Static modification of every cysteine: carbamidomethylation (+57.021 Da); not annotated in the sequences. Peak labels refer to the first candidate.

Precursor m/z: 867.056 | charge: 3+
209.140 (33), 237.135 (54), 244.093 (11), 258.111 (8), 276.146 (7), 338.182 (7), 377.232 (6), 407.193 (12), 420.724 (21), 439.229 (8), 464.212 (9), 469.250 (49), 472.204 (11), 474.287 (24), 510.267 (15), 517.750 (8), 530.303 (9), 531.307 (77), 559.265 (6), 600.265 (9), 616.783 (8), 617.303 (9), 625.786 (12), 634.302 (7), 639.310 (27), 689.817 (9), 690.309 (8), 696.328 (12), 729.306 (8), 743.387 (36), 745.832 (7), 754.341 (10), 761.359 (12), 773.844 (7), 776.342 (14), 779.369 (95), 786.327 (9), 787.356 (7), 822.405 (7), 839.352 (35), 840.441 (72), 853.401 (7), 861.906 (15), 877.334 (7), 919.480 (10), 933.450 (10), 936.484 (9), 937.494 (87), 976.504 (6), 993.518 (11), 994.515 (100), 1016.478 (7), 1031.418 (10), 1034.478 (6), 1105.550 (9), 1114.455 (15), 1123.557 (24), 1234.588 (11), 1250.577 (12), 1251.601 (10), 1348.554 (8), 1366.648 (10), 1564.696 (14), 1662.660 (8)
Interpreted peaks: 377.23 = y3 +PEK(+4), 474.29 = y4 +P, 531.31 = y5 +G, 743.39 = y7 +PD, 840.44 = y8 +P, 420.72 = y8 2+, 937.49 = y9 +P, 469.25 = y9 2+, 994.52 = y10 +G, 1123.56 = y11 +E, 1366.65 = y13 +DQ, 861.91 = y17 2+, 237.14 = b2 +HV, 338.18 = b3 +T, 439.23 = b4 +T, 510.27 = b5 +A, 639.31 = b6 +E, 696.33 = b7 +G, 1031.42 = b10 +T(ph)PG, 1662.66 = b16, 919.48 = y9-H2O, 976.50 = y10-H2O, 1105.55 = y11-H2O, 1234.59 = y12-NH3, 617.30 = y12-H2O 2+, 853.40 = y17-NH3 2+, 779.37 = b8-H3PO4, 933.45 = b10-H3PO4, 1114.46 = b11-H2O, 517.75 = b11-H3PO4 2+, 625.79 = b13-H3PO4 2+, 689.82 = b14-H3PO4 2+, 754.34 = b15-H3PO4 2+, 1564.70 = b16-H3PO4, 209.14 = a2, 244.09 = int DQ, 258.11 = int QE, 407.19 = int PPPD, 464.21 = int PPPDG, 472.20 = int PGTTD, 600.27 = int PGTTDQ
Plausible peptides:
1) HVTTAEGT(ph)PGTTDQEGPPPDGPPEK(+4) (99%)
Calculated mass: 2598.1425 Da | Share of listed intensity explained: 82% | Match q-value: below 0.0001 | From protein: AT-rich interactive domain-containing protein 1A (ARID1A, O14497) | Taxon: Homo sapiens | Precursor neutral mass: 2598.146 Da

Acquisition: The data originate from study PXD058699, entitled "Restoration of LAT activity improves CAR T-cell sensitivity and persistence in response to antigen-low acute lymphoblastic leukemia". The sample analysed here came from Homo sapiens. Conditions of this sample: strain: Jurkat (CD22BBz CAR clone) co-incubated with NALM6; material: cells; time: 15 min co-incubation; extract: phosphopeptides (TiO2 and Fe-NTA enrichment); fraction: high pH fraction 5. Protease: trypsin. Precursors were fragmented using HCD; instrument: Q Exactive HF-X.